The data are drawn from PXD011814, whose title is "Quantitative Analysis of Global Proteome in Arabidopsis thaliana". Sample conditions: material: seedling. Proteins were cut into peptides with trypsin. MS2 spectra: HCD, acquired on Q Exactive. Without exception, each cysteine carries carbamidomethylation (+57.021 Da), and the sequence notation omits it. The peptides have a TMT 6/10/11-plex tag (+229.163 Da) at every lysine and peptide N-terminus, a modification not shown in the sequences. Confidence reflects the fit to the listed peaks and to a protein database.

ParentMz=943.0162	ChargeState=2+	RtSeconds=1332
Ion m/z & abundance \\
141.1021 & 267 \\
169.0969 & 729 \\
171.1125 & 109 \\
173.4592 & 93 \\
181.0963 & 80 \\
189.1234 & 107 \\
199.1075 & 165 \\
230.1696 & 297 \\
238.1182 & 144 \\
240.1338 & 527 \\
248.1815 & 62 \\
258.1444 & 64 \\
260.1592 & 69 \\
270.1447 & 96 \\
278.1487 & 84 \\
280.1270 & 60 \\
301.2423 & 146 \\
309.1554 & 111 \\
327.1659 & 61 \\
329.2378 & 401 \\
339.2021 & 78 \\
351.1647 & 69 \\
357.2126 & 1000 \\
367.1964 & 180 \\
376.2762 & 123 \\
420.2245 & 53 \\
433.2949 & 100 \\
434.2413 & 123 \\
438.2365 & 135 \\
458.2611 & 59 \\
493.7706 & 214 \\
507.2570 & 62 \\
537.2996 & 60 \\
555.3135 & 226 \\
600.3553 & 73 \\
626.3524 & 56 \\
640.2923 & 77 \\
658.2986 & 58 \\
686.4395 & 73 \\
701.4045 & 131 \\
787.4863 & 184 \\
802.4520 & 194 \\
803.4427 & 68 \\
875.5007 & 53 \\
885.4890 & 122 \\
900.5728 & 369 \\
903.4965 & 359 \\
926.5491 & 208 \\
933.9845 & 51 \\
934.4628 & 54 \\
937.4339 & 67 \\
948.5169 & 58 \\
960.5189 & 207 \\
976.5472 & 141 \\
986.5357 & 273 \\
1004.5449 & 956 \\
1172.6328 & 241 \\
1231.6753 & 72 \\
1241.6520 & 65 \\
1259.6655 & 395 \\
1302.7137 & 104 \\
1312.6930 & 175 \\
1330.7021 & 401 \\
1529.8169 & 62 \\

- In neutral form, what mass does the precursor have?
  Take the m/z, subtract 1.00728, multiply what remains by 2, and you get 1884.018 Da.

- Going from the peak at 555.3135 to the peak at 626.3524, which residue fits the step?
  The step is 71.0389; alanine (A) has residue mass 71.0371 and matches it.

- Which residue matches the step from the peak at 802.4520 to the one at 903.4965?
  The gap is 101.0445, which matches threonine (T), residue mass 101.0477.

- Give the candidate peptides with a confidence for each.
  VPSSTTTTPASAPTPAAV
Conf.: fairly confident, 90%

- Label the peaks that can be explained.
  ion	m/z
int PA-CO	141.1021
int PA	169.0969
y2-H2O	171.1125
int TP-H2O	181.0963
y2	189.1234
int TP	199.1075
whole tag	230.1696
int PAA	240.1338
y3	260.1592
int TPA	270.1447
a1	301.2423
int PASA	327.1659
b1	329.2378
y4-H2O	339.2021
y4	357.2126
int APTP	367.1964
int PTPAA	438.2365
y5	458.2611
y6-H2O	537.2996
y6	555.3135
b4	600.3553
y7	626.3524
b5	701.4045
b6	802.4520
a7	875.5007
b7-H2O	885.4890
b7	903.4965
a8	976.5472
b8-H2O	986.5357
b8	1004.5449
b10	1172.6328
a11	1231.6753
b11-H2O	1241.6520
b11	1259.6655
a12	1302.7137
b12-H2O	1312.6930
b12	1330.7021

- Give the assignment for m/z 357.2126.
  m/z 357.2126 is labelled y4, which refers to the last 4 residues (PAAV), charge 1+.